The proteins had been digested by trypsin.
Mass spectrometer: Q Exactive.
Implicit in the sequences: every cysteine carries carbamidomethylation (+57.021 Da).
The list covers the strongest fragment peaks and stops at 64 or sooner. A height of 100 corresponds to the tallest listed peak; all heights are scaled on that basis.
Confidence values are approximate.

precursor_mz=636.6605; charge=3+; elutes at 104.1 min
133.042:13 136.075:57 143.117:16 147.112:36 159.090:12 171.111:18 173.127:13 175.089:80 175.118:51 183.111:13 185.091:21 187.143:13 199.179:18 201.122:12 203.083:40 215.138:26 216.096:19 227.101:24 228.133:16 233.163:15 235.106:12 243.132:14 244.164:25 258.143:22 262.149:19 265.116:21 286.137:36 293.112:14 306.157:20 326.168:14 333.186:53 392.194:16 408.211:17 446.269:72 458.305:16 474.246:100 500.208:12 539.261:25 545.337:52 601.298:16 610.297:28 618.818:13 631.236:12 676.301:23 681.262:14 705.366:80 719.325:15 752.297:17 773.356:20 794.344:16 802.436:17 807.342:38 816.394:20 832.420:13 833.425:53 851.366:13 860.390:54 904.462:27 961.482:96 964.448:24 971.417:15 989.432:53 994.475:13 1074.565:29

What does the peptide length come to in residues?
18 residues.

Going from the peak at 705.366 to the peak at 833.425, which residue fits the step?
gap=128.059; residue=glutamine (Q); residue mass=128.059

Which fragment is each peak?
175.118 (y1 +R), 262.149 (y2 +S), 333.186 (y3 +A), 446.269 (y4 +I), 545.337 (y5 +V), 705.366 (y6 +C), 833.425 (y7 +Q), 904.462 (y8 +A), 961.482 (y9 +G), 1074.565 (y10 +L), 203.083 (b2 +AM), 408.211 (y7-H2O++), 601.298 (b6-H2O), 816.394 (b8-H2O), 175.089 (a2), 133.042 (C(cam) immonium)

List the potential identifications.
AMTTTLSQLGAQCVIASR
Probability correct: 0.99

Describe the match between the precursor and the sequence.
Calc. m/z 636.6608, error -0.4 ppm.

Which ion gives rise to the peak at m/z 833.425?
Assignment for m/z 833.425: y7, i.e. the last 7 residues (QCVIASR), charge 1+.